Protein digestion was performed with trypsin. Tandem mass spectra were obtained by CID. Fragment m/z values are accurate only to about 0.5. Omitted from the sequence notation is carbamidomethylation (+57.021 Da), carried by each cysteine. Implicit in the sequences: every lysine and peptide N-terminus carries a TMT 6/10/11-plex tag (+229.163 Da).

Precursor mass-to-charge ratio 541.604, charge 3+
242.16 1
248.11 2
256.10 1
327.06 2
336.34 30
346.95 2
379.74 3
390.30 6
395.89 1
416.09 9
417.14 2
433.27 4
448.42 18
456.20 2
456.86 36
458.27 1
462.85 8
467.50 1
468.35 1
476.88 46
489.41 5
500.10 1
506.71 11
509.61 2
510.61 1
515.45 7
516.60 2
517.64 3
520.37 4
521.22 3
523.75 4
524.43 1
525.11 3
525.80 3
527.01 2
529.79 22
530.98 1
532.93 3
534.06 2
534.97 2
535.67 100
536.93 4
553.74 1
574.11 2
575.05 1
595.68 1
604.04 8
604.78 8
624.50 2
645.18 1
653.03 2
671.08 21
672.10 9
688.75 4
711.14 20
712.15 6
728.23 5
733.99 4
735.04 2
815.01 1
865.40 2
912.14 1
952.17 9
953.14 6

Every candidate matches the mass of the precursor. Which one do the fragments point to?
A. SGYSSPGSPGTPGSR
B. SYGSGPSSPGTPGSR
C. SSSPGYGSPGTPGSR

Answer: A, SGYSSPGSPGTPGSR. Matched b and y fragment ions: 15 for A, 11 for B and 11 for C.

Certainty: 0.99
Peak labels: 535.67 precursor-H2O+++; 476.88 b8++; 456.86 y10++; 336.34 y7++; 671.08 y7; 711.14 b5; 416.09 y4; 952.17 b8; 672.10 y7 isotope; 604.78 b11++; 712.15 b5 isotope; 953.14 b8 isotope; 536.93 b3; 433.27 b7++; 525.11 b9++; 379.74 y8++; 417.14 y4 isotope